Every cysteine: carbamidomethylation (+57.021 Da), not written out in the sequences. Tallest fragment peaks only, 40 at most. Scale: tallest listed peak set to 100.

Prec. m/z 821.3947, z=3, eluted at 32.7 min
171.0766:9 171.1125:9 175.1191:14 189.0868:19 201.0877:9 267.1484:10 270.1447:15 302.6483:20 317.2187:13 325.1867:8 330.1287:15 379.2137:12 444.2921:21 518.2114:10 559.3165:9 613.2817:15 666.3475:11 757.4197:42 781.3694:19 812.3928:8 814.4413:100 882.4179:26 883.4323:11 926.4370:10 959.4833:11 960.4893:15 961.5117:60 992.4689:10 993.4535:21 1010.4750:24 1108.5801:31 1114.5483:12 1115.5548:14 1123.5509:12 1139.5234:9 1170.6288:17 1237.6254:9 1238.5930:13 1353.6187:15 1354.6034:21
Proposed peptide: GSNSVSHSGLGGNAEFFGPTDVVAR [high]
Modifications: none
Chemical formula: C105H160N32O37
Monoisotopic mass: 2461.1622 Da
Precursor mass error: +0.0 ppm
Matched intensity: 50%
Backbone bonds with an ion: 9 of 24
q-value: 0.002
Peptide ends: one end was not made by the enzyme
Stretches of unproven order: G1-L10, G11-A14, P19-T20, V22-A24
Fragment matches:
- 171.1125: internal GL
- 175.1191: y1
- 201.0877: internal AE
- 379.2137: y7++
- 444.2921: y4
- 559.3165: y5
- 613.2817: b14++
- 757.4197: y7
- 814.4413: y8
- 926.4370: b10
- 961.5117: y9
- 1108.5801: y10
- 1237.6254: y11
- 1354.6034: b15

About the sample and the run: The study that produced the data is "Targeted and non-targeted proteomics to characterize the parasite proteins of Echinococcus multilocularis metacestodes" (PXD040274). The biological source of the sample is Echinococcus multilocularis. Experimental condition: material: metacestode vesicle tissue; method: nanoLC C18, Q Exactive, data-dependent label-free. Proteins were digested with trypsin. Note that fragmentation was by HCD.